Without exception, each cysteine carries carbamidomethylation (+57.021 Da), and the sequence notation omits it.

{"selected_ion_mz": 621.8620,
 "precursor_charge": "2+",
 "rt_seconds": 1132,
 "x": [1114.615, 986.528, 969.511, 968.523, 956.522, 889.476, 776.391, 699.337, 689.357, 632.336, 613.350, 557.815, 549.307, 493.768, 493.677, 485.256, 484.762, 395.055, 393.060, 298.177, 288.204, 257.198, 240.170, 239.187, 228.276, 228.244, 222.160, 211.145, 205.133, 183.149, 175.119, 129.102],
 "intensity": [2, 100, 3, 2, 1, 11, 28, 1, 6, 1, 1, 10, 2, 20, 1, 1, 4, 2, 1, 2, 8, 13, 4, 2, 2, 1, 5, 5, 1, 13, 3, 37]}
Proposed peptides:
* KKPLSGNTELR | 0.99
PTMs: none
Calculated monoisotopic mass: 1241.7092 Da
Mass error: +0.2 ppm
Explained intensity: 82%
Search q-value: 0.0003
Measured neutral mass: 1241.709 Da
Stretches of unproven order: N7-E9
Assigned peaks:
m/z 986.53: y9
m/z 776.39: y7
m/z 493.77: y9 2+
m/z 257.20: b2
m/z 183.15: int. PL-CO
m/z 889.48: y8
m/z 557.82: y10 2+
m/z 288.20: y2
m/z 689.36: y6
m/z 211.15: int. PL
m/z 240.17: b2-NH3
m/z 484.76: y9-H2O 2+
m/z 969.51: y9-NH3
m/z 175.12: y1
m/z 1114.62: y10
m/z 549.31: y10-NH3 2+
m/z 968.52: y9-H2O
m/z 298.18: int. PLS
m/z 239.19: b2-H2O
m/z 632.34: y5
m/z 485.26: y9-NH3 2+
m/z 613.35: precursor-NH3 2+

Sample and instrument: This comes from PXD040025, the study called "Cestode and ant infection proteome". The specimen is from Temnothorax nylanderi. The study asks how the cestode Anomotaenia brevis changes its ant intermediate host Temnothorax nylanderi, which lives longer and changes behaviour and colour when infected. Haemolymph proteomes of infected ants and uninfected ants were compared to find parasite-secreted proteins and shifts in host proteins. Cleavage enzyme: trypsin. The peptide ions were fragmented by HCD; the mass spectrometer was Q Exactive HF.